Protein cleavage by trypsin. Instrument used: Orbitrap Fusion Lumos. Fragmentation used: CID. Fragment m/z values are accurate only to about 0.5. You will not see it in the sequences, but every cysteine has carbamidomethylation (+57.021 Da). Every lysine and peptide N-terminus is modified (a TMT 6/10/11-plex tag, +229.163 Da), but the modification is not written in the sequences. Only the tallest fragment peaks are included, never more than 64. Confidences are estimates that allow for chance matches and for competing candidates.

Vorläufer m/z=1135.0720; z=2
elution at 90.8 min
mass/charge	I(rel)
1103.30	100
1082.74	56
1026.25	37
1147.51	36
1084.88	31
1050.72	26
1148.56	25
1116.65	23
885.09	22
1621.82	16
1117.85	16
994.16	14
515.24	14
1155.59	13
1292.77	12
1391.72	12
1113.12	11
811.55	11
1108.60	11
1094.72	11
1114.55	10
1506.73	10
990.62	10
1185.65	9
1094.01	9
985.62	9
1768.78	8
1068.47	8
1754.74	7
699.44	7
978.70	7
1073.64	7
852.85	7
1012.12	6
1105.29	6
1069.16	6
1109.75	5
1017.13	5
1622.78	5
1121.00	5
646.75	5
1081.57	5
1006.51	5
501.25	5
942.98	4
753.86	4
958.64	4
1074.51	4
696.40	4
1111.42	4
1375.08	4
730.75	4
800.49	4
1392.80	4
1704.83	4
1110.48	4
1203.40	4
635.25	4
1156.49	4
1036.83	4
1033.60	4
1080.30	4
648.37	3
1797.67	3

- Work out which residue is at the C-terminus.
  It is serine (S).

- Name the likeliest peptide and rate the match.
  * VADALTNAVAHVDDM[Oxidation]PNALS | firm, 99%

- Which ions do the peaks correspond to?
  501.25,y5+
648.37,y6+
1114.55,y10+
1185.65,y11+
1754.74,y17+
515.24,b3+
699.44,b5+
800.49,b6+
985.62,b8+
1084.88,b9+
1155.59,b10+
1292.77,b11+
1391.72,b12+
1506.73,b13+
1621.82,b14+
811.55,b14++
1768.78,b15+
885.09,b15++
990.62,b17++
1026.25,b18++
1082.74,b19++
1156.49,b10+ iso1
1392.80,b12+ iso1
1622.78,b14+ iso1

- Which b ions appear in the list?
  b3, b5, b6, b8, b9, b10, b11, b12, b13, b14, b15, b17, b18 and b19.

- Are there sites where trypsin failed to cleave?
  Missed cleavages: none.

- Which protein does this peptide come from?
  Hemoglobin subunit alpha (HBA1, P69905), residues 63 to 82.

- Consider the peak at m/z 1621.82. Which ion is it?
  The ion b14+ gives the peak at m/z 1621.82; it corresponds to the first 14 residues (VADALTNAVAHVDD), charge 1+.